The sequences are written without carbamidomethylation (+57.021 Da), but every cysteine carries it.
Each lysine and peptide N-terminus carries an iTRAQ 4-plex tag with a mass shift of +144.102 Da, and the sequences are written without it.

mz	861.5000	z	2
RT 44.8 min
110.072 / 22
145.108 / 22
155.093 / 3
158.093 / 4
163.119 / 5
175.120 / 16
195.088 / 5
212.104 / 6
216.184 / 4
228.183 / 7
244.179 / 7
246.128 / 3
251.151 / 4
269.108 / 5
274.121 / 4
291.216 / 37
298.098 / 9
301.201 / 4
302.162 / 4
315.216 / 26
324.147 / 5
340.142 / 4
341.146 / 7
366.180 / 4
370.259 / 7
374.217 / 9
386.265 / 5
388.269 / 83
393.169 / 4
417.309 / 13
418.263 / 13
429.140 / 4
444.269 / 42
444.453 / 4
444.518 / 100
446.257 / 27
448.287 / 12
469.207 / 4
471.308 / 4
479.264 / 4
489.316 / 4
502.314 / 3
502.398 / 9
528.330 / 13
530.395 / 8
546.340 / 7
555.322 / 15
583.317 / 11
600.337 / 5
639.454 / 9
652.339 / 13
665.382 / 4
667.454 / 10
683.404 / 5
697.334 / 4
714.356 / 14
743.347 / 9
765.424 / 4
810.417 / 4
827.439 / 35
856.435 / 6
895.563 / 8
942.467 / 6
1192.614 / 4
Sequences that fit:
- KIHIDLPNEQAR [99%]
Theoretical neutral mass: 1720.9828 Da
Precursor error: +1.5 ppm
Matched intensity: 28%
Taxon: Homo sapiens
Assigned peaks: Imm-H at 110.07, tag ion at 145.11, y1-NH3 at 158.09, y1 at 175.12, int PNE at 341.15, int HID at 366.18, y3 at 374.22, b1 at 417.31, int PNEQ at 469.21, int IHID at 479.26, a2 at 502.40, b2 at 530.40, a3 at 639.45, b3 at 667.45, y6-NH3 at 697.33, y6 at 714.36, y7-NH3 at 810.42, y7 at 827.44, b5 at 895.56, y8 at 942.47, y10 at 1192.61

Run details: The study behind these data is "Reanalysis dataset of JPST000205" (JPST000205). organism=Homo sapiens. iTRAQ 4-plex labelled peptides from HCT116 clones, SCX fractionation, reversed-phase LC-MS/MS on LTQ Orbitrap Velos with HCD (and CID) fragmentation. Sample conditions: strain: HCT116; material: cells; health: colorectal cancer; itraq mix: metastatic clone (116, 117) vs non-metastatic parent clone (114, 115). Digest: trypsin. Instrument: LTQ Orbitrap Velos.